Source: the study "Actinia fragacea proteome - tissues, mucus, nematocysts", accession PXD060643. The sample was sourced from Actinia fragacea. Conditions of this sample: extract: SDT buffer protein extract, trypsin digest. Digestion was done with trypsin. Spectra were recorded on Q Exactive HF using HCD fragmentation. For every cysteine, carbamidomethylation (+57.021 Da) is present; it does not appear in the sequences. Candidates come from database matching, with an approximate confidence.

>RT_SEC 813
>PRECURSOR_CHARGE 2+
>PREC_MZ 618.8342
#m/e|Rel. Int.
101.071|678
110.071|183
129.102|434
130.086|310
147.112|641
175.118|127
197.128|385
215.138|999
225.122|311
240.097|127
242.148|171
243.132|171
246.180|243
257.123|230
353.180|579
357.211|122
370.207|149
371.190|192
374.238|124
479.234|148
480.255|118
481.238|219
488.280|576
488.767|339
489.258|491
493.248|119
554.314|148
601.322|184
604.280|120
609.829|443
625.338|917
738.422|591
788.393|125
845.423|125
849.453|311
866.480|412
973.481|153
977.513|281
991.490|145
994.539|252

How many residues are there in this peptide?
10 residues.

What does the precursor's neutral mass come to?
1235.654 Da, where the mass equals 2 times (m/z − 1.00728).

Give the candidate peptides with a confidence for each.
ELQQLHNQVK, very high, 99%

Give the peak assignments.
101.071 (Imm-Q), 110.071 (Imm-H), 129.102 (y1-H2O+), 130.086 (y1-NH3+), 147.112 (y1+), 215.138 (a2+), 225.122 (b2-H2O+), 242.148 (int(LQ)), 243.132 (b2+), 246.180 (y2+), 257.123 (int(QQ)), 353.180 (b3-H2O+), 357.211 (y3-NH3+), 370.207 (int(LQQ)), 371.190 (b3+), 374.238 (y3+), 479.234 (int(HNQV)), 481.238 (b4-H2O+), 488.280 (y4+), 489.258 (y8-NH3++), 493.248 (int(QLHN)), 554.314 (y9++), 609.829 (prec-H2O++), 625.338 (y5+), 738.422 (y6+), 845.423 (b7-H2O+), 849.453 (y7-NH3+), 866.480 (y7+), 973.481 (b8-H2O+), 977.513 (y8-NH3+), 991.490 (b8+), 994.539 (y8+)

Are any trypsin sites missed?
None present.